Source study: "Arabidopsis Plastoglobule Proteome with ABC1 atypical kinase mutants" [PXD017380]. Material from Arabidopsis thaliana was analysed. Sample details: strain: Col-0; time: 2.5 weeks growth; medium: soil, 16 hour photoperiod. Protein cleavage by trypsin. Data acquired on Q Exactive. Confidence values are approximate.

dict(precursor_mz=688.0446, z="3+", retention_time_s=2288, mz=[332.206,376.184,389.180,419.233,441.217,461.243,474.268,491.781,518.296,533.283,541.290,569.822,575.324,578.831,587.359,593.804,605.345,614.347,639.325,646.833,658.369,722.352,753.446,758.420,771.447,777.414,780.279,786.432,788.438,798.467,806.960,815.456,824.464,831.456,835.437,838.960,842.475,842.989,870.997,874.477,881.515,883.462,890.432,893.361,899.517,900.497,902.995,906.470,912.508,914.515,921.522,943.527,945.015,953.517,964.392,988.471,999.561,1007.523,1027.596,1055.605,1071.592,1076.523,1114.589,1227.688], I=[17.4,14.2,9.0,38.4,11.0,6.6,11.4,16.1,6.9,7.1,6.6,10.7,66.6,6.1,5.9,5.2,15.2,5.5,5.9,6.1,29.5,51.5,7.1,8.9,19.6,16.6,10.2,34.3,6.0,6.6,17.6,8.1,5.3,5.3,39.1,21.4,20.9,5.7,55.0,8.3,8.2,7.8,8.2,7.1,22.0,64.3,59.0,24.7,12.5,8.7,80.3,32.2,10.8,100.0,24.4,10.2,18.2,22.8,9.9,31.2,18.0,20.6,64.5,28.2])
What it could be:
- GVTGAFRPGVLTALM(+15.99)GVSGAGK (99%)
Modified residues: oxidation on M15
Calculated mass: 2061.1041 Da
Precursor mass error: +3.8 ppm
Share of listed intensity explained: 56%
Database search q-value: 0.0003
Precursor neutral mass: 2061.112 Da
Ions assigned:
ion	m/z
y(6)	518.296
y(7)	575.324
y(8)	722.352
y(9)	835.437
y(10)	906.470
y(11)	1007.523
y(17)^2	838.960
y(18)^2	874.477
y(19)^2	902.995
y(20)^2	953.517
b(8)	786.432
b(11)	1055.605
b(12)^2	578.831
b(13)	1227.688
b(13)^2	614.347
y(10)-CH4SO	842.475
y(11)-CH4SO	943.527
y(17)-CH4SO^2	806.960
y(19)-CH4SO^2	870.997
y(20)-CH4SO^2	921.522
y(20)-NH3^2	945.015
b(12)-H2O^2	569.822
b(13)-H2O^2	605.345